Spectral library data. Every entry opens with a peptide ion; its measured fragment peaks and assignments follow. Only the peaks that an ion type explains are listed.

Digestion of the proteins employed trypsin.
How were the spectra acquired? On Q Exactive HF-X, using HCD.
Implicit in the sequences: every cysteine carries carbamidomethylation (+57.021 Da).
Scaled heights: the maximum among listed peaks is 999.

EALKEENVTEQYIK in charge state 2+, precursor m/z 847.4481
101.07	41	Q immonium
129.10	955	y1-H2O
130.09	109	y1-NH3
136.08	234	Y immonium
147.11	323	y1
173.09	62	a2
183.08	53	b2-H2O
201.09	420	b2
242.19	273	y2-H2O
258.11	54	internal EQ
260.20	254	y2
296.16	56	b3-H2O
314.18	145	b3
359.16	67	internal TEQ
423.27	210	y3
442.27	68	b4
534.30	41	y4-NH3
551.33	173	y4
553.31	151	b5-H2O
563.28	44	b10-H2O 2+
571.32	161	b5
572.29	49	b10 2+
636.32	88	b11 2+
680.37	102	y5
682.35	98	b6-H2O
690.86	450	y11 2+
700.36	111	b6
717.85	56	b12 2+
747.41	286	y12 2+
781.42	302	y6
782.93	88	y13 2+
814.41	45	b7
838.44	999	precursor-H2O 2+
880.49	126	y7
895.47	65	b8-H2O
913.47	108	b8
994.54	230	y8
996.52	36	b9-H2O
1014.52	42	b9
1123.58	340	y9
1125.56	47	b10-H2O
1143.57	76	b10
1234.61	81	y10-H2O
1252.62	643	y10
1271.63	97	b11
1380.72	144	y11
1416.68	35	b12-H2O
1434.70	72	b12
1547.78	41	b13
Match confidence: 99%

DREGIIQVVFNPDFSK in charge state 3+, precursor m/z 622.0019
101.07	297	Q immonium
120.08	519	F immonium
129.10	81	y1-H2O
147.12	80	y1
171.15	90	internal VV-CO
199.15	50	internal VV
200.14	70	internal QV-CO
212.11	62	internal NP
213.09	101	internal PD
219.15	134	internal VF-CO
228.14	61	internal QV
234.15	104	y2
242.15	188	internal IQ
247.15	75	internal VF
262.12	180	internal FN
342.69	114	b6 2+
360.16	118	internal PDF
381.22	227	y3
406.72	267	b7 2+
447.19	76	internal PDFS
456.26	184	b8 2+
458.20	61	b4
474.21	76	internal FNPD
496.25	68	y4
543.30	161	a5
571.29	943	b5
575.29	102	y5-H2O
581.81	53	y10-H2O 2+
593.30	999	y5
656.38	152	a6
684.38	674	b6
690.32	66	y6-NH3
707.35	380	y6
784.44	80	a7
812.44	943	b7
854.42	883	y7
883.51	265	a8
894.48	52	b8-NH3
911.51	567	b8
953.49	487	y8
1010.58	139	b9
1052.56	251	y9
Match confidence: 99%